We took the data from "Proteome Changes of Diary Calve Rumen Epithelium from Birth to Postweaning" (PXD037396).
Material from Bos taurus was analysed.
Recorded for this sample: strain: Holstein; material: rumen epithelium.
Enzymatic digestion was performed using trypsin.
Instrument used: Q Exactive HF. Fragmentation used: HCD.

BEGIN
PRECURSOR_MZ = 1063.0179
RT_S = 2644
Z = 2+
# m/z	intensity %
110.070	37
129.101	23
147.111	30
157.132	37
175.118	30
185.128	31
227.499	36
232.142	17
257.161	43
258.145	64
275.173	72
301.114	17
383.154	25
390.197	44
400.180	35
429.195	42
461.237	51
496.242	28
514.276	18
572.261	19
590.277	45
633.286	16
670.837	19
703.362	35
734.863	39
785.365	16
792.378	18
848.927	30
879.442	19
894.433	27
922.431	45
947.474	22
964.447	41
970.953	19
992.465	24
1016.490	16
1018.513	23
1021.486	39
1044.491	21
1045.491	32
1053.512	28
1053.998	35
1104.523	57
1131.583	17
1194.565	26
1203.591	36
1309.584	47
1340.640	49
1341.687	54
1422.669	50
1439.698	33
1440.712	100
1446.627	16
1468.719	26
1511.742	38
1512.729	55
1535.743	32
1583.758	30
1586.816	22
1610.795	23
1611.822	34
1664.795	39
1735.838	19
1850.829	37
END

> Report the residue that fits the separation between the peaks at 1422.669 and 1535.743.
The residue mass of leucine or isoleucine (L/I) is 113.084, which matches the gap of 113.074.

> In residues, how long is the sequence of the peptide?
19 residues long.

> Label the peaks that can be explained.
  110.070 H immonium
  129.101 y(1)-H2O+
  147.111 y(1)+
  157.132 a(2)+
  185.128 b(2)+
  257.161 y(2)-H2O+
  258.145 y(2)-NH3+
  275.173 y(2)+
  390.197 y(3)+
  429.195 b(4)+
  461.237 y(4)+
  572.261 y(5)-H2O+
  590.277 y(5)+
  670.837 y(11)++
  703.362 y(6)+
  734.863 y(13)++
  785.365 b(8)+
  792.378 y(14)++
  848.927 y(15)++
  894.433 a(9)+
  922.431 b(9)+
  970.953 y(17)++
  1021.486 b(10)+
  1053.998 p-H2O++
  1104.523 y(9)+
  1203.591 y(10)+
  1309.584 b(12)+
  1340.640 y(11)+
  1422.669 b(13)+
  1468.719 y(13)+
  1535.743 b(14)+
  1583.758 y(14)+
  1664.795 b(15)+
  1735.838 b(16)+
  1850.829 b(17)+

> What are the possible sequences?
- AIEDLDGAHVC(cam)QLLEADQK (almost certain, 99%)